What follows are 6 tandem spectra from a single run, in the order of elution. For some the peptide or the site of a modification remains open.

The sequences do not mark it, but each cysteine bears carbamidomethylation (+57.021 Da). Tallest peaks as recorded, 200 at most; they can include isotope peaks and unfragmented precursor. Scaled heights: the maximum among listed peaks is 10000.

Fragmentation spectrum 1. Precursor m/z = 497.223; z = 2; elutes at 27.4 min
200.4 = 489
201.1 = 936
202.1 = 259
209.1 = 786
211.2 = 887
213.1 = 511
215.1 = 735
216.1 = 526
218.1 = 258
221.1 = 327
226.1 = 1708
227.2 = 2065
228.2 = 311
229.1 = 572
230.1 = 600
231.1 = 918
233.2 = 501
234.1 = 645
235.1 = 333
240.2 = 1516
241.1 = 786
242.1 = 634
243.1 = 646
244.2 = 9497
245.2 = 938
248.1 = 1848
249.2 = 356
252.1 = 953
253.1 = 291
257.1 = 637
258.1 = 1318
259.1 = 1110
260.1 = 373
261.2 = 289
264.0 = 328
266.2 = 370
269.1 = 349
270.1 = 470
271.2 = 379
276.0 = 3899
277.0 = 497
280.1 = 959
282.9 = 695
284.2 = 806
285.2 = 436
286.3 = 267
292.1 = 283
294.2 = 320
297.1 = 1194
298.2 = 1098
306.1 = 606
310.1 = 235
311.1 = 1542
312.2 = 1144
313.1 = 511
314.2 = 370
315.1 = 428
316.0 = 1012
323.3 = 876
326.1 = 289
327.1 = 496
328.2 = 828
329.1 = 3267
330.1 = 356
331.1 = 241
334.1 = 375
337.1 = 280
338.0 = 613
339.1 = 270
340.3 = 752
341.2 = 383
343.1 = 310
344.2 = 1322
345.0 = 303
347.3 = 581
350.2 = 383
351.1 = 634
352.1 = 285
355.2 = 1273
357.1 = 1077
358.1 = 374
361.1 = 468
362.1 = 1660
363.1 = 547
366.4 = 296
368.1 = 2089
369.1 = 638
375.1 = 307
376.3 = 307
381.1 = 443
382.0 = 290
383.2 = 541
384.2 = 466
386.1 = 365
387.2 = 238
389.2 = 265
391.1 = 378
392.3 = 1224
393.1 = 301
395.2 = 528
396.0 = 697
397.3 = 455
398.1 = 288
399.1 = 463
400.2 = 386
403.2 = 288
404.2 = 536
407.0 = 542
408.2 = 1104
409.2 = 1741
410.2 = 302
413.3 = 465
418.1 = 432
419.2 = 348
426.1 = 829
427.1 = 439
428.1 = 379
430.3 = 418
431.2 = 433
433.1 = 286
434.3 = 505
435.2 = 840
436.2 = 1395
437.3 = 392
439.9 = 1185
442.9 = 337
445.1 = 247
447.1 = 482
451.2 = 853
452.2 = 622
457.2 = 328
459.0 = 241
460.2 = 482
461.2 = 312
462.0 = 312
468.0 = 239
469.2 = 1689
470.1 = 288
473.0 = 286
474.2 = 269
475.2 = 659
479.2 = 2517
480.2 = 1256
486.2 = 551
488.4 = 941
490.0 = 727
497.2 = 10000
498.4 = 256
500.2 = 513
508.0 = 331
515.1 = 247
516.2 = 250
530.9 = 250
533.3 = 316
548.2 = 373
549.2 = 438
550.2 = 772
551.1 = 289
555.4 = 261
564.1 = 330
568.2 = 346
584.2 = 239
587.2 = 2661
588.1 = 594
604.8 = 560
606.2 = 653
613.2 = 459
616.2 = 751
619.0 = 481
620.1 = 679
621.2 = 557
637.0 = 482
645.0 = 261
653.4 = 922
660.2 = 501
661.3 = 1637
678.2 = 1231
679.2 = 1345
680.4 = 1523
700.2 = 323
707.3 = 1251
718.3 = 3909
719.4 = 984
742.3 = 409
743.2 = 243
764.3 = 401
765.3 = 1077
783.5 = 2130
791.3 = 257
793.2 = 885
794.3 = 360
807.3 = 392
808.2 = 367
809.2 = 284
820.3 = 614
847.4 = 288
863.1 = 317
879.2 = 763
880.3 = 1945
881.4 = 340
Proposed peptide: DCMTEIPK
Estimated probability: 95%
Chemical formula: C40H68N10O15S2; Calculated monoisotopic mass: 992.4307 Da; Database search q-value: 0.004
Matched peaks: 226.1: y2-H2O | 244.2: y2 | 248.1: a2 | 258.1: b2-H2O | 276.0: b2 | 357.1: y3 | 358.1: y3+i | 439.9: y7^2 | 488.4: precursor-H2O^2 | 587.2: y5 | 588.1: y5+i | 718.3: y6 | 719.4: y6+i

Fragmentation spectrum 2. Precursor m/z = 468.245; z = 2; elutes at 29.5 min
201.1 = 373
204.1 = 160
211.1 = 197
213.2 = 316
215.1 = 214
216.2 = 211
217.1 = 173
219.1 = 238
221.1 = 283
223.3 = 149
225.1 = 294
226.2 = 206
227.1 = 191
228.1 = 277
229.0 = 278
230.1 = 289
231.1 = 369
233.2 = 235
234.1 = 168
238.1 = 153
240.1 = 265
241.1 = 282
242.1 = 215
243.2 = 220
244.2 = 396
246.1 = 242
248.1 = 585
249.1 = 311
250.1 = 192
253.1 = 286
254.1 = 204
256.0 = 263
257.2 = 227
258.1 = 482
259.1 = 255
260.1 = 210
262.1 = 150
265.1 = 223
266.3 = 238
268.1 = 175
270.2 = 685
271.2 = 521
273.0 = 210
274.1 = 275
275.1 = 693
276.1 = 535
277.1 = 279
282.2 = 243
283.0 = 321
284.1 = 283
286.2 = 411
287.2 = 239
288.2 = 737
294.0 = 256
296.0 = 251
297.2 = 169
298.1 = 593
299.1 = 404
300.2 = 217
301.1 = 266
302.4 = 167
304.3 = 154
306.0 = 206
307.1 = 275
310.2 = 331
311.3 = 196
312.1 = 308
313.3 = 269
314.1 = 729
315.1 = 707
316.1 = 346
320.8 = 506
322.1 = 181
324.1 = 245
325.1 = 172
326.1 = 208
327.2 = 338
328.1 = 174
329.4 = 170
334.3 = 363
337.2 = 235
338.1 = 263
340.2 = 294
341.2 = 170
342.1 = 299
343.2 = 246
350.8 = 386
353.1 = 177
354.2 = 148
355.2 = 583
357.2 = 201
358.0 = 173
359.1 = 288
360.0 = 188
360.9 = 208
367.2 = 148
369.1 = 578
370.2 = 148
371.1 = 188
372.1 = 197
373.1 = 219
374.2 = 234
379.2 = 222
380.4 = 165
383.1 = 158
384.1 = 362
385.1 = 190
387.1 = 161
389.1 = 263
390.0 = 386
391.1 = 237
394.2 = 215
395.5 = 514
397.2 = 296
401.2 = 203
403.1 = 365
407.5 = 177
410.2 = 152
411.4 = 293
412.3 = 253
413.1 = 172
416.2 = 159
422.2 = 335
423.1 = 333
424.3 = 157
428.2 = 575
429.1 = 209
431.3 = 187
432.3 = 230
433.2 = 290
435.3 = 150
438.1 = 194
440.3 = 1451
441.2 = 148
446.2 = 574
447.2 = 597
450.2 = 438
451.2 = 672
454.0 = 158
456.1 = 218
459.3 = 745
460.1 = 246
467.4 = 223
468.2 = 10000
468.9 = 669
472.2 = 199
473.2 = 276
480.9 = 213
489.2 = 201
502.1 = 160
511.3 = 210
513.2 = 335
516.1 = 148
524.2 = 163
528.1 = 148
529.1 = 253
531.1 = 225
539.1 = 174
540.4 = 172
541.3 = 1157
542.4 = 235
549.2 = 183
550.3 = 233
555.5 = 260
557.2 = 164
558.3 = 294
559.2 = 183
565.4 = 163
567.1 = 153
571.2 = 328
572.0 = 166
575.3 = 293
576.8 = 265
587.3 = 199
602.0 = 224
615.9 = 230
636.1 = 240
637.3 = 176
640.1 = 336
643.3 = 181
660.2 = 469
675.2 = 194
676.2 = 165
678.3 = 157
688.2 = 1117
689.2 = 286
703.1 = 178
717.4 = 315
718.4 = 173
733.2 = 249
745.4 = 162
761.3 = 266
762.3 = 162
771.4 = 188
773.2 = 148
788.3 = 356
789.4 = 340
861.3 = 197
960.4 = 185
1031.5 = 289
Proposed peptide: FADLVNEK
Estimated probability: 80%
Matched peaks: 201.1: b2-H2O | 219.1: b2 | 306.0: a3 | 390.0: y3 | 447.2: b4 | 459.3: precursor-H2O^2 | 489.2: y4 | 660.2: b6 | 717.4: y6 | 718.4: y6+i | 788.3: y7

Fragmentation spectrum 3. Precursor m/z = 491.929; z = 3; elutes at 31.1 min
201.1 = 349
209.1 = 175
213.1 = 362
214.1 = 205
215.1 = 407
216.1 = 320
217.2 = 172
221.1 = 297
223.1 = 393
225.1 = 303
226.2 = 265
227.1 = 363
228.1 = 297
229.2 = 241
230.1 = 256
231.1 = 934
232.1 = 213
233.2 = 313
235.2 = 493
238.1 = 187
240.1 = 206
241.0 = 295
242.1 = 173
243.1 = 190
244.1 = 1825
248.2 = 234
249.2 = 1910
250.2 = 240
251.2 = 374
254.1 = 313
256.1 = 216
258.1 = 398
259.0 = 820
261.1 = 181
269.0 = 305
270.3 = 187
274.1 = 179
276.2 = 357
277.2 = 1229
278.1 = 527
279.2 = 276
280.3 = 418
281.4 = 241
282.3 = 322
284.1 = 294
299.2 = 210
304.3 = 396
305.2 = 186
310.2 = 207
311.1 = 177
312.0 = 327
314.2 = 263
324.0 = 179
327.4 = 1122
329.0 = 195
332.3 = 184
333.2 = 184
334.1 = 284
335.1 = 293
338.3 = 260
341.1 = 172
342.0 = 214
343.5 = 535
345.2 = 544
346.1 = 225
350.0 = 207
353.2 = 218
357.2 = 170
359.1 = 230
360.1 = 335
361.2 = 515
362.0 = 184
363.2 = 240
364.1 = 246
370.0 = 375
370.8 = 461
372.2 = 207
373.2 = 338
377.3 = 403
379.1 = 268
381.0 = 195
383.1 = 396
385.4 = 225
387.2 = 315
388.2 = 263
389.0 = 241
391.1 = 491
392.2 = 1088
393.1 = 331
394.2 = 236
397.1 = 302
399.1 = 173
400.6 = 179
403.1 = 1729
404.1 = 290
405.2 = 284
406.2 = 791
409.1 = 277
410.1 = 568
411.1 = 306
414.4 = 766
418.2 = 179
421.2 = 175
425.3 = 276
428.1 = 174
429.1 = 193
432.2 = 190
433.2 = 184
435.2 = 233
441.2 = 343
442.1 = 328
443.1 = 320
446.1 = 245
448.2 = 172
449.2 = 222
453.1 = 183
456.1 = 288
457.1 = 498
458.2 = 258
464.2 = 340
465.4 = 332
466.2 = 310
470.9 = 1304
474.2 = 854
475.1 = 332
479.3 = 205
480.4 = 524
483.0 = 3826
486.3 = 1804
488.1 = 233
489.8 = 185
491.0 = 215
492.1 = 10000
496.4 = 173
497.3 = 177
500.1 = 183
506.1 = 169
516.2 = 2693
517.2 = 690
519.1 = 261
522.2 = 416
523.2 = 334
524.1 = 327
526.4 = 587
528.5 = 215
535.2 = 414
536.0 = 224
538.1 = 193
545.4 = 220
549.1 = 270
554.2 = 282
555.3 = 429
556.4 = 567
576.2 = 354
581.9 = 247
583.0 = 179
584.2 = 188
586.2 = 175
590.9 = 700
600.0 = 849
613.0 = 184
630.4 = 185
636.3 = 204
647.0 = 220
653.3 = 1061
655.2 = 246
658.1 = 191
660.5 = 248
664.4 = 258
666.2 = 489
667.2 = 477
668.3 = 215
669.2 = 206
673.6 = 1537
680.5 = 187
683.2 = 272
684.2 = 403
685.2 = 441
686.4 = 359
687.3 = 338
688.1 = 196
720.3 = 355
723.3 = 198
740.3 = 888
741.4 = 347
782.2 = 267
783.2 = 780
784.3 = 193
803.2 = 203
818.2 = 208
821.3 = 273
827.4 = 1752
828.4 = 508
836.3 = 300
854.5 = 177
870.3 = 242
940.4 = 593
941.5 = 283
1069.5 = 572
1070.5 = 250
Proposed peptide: unassigned

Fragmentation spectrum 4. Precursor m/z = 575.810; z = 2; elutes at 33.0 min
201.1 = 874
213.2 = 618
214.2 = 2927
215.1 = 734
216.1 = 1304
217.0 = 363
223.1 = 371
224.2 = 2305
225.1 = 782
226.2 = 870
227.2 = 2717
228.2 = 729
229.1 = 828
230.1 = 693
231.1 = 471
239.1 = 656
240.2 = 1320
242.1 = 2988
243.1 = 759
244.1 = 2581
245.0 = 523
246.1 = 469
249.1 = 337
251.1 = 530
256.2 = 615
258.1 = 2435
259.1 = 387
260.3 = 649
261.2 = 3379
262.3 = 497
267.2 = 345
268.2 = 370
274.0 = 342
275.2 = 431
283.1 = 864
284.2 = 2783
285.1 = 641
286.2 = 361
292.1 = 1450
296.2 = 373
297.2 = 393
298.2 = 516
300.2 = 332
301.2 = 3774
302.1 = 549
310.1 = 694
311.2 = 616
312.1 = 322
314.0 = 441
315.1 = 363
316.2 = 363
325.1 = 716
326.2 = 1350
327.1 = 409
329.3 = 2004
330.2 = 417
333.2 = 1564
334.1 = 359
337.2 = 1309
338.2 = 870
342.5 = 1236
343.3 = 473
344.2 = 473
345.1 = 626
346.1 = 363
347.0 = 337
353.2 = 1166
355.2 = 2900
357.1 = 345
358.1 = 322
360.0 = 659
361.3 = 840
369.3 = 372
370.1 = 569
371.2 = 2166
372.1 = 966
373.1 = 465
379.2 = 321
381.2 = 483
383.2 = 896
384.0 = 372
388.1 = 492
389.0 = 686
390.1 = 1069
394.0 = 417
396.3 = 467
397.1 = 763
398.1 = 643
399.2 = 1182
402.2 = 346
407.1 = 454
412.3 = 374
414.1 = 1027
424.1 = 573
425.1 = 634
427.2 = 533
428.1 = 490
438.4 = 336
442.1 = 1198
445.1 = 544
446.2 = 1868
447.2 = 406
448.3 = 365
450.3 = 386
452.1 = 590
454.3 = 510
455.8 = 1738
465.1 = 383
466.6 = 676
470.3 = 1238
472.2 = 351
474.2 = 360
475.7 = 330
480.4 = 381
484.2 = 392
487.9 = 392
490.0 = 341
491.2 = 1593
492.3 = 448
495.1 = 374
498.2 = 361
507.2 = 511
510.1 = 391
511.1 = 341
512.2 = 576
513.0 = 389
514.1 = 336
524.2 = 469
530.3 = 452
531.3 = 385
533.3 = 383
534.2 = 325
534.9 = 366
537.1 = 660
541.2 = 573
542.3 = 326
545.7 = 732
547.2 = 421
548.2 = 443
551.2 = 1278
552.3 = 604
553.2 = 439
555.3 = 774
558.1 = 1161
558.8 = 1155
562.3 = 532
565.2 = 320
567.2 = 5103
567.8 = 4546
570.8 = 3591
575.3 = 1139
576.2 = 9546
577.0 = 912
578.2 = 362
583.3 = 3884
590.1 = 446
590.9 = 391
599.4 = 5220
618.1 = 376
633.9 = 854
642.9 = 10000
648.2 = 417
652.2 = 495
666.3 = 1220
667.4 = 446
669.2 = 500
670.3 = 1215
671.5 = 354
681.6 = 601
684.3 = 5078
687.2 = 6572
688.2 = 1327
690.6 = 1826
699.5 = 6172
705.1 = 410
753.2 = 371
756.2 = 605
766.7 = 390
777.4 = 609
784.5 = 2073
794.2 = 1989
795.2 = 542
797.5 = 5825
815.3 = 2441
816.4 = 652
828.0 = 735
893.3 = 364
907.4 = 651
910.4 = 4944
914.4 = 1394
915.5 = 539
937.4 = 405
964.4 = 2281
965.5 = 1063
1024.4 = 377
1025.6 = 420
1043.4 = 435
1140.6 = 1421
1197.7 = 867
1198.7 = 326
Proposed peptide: SVGIQDYQIK
Estimated probability: 75%
Matched peaks: 216.1: a3 | 226.2: b3-H2O | 242.1: y2-H2O | 244.1: b3 | 260.3: y2 | 329.3: a4 | 357.1: b4 | 371.2: y3-NH3 | 551.2: y4 | 552.3: y4+i | 567.2: precursor-H2O^2 | 583.3: b6-NH3 | 666.3: y5 | 667.4: y5+i | 794.2: y6 | 795.2: y6+i | 964.4: y8 | 965.5: y8+i

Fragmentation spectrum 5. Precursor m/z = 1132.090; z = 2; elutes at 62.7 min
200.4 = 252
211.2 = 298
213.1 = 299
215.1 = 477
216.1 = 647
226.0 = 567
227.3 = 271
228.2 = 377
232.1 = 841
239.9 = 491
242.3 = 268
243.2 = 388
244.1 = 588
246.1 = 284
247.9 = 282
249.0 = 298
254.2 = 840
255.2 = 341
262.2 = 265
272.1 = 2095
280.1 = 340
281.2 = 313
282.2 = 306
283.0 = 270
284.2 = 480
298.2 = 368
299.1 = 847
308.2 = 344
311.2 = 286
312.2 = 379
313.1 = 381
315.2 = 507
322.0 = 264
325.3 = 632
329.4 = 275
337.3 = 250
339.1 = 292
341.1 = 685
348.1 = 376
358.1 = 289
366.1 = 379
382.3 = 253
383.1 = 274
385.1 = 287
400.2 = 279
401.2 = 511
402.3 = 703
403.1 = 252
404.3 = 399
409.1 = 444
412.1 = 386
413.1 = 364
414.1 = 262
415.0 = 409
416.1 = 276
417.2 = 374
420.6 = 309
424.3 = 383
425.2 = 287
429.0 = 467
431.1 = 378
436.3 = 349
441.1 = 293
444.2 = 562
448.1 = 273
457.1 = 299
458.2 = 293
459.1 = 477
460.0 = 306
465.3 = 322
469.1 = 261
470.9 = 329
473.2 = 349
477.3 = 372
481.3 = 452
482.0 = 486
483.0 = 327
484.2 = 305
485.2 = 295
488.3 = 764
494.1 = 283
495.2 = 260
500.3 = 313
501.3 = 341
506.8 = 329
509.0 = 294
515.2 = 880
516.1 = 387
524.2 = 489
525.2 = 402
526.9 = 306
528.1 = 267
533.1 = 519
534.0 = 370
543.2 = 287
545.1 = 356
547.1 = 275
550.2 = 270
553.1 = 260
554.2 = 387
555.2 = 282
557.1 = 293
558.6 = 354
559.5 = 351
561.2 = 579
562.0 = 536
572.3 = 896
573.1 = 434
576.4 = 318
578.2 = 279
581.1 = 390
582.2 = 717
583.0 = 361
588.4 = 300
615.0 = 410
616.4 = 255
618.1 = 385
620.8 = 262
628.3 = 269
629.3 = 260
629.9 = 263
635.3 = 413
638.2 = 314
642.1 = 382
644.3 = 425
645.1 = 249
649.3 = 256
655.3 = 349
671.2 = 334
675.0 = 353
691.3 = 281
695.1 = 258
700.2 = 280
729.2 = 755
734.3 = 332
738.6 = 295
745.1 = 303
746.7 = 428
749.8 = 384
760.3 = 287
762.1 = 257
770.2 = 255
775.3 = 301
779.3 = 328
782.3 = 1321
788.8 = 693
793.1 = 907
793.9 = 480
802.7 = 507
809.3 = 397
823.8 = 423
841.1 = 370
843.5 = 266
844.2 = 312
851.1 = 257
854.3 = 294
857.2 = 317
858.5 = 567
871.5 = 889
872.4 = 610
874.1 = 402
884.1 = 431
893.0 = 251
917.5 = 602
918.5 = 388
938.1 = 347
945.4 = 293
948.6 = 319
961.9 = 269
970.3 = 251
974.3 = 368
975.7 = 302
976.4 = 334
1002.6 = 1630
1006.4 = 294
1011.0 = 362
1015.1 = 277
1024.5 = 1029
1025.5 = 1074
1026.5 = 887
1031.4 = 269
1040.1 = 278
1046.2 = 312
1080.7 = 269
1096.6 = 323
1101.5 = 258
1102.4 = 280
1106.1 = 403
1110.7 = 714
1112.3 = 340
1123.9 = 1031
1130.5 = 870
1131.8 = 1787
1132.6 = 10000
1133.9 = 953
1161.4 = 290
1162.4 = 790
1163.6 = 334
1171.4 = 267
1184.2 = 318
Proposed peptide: none found

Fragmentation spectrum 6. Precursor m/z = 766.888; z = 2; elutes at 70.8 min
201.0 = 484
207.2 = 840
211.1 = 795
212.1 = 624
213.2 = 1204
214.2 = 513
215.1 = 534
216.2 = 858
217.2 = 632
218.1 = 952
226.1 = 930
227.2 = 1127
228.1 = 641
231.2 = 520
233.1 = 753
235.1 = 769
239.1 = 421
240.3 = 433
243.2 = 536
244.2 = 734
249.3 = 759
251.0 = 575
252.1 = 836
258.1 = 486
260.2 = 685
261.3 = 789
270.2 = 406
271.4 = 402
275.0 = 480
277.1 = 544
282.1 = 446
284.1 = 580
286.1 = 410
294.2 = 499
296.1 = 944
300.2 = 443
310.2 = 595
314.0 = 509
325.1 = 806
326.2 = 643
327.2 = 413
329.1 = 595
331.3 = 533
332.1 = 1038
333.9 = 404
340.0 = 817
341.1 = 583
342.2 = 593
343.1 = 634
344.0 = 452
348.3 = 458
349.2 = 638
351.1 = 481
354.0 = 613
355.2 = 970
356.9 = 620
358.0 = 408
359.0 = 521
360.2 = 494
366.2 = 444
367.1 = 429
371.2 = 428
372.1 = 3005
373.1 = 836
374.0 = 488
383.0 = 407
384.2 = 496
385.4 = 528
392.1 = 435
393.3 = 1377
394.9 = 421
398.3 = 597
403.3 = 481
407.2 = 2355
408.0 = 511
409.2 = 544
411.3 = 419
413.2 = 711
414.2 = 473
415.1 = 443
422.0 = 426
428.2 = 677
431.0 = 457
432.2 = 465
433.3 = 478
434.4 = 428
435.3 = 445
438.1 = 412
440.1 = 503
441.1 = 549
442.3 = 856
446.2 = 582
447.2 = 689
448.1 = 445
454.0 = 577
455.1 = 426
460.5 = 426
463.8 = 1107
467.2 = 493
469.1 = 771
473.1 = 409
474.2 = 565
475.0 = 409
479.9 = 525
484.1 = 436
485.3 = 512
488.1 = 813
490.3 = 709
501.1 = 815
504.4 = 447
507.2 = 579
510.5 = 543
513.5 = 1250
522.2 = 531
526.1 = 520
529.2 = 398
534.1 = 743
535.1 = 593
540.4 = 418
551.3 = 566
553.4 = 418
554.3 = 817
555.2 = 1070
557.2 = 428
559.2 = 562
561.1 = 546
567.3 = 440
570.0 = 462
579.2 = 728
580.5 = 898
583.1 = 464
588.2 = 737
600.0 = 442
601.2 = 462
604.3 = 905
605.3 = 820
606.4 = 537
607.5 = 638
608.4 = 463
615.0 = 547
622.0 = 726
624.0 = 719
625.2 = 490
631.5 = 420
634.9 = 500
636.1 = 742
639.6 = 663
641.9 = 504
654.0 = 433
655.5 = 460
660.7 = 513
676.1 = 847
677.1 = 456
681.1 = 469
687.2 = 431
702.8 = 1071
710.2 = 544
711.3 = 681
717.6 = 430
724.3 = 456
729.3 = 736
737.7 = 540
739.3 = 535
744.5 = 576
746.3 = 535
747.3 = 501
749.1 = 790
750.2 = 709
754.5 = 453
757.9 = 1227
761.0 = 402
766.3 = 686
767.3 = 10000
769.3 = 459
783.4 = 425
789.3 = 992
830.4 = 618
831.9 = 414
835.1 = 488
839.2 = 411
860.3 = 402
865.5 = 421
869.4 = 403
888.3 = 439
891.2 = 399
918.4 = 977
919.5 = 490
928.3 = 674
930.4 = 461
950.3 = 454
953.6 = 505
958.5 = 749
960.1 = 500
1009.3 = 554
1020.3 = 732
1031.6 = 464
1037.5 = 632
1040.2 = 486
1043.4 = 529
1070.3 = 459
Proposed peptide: unknown

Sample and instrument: The material is from Bacillus subtilis subsp. subtilis NCIB 3610 = ATCC 6051 = DSM 10. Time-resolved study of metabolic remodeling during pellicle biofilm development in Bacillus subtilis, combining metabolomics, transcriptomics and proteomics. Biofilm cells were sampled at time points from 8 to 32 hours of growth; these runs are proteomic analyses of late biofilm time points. Conditions of this sample: strain: NCIB 3610; material: pellicle biofilm cells; time: 32 h. Digestion of the proteins employed trypsin. Fragmentation technique: HCD. Low-resolution MS/MS; allow 0.5 m/z on fragment masses.